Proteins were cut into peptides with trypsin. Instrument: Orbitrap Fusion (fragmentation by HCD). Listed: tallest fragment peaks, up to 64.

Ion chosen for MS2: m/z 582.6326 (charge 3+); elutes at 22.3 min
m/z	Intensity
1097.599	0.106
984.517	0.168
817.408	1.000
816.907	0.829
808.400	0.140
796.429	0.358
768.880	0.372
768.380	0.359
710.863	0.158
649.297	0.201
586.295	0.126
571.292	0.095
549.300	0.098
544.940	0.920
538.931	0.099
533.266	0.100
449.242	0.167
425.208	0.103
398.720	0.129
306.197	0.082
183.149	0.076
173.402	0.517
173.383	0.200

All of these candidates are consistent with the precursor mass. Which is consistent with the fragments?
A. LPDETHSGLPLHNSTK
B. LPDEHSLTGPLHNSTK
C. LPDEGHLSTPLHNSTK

C, which is LPDEGHLSTPLHNSTK.

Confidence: 0.99
Assignments: 817.408 is y15++ isotope, 544.940 is y15+++, 816.907 is y15++, 768.880 is y14++ isotope, 768.380 is y14++, 796.429 is y7, 649.297 is b6, 984.517 is y9, 449.242 is y4, 710.863 is y13++, 808.400 is y15-NH3++, 398.720 is y7++, 586.295 is y5, 1097.599 is y10, 425.208 is b8++, 549.300 is y10++, 183.149 is a2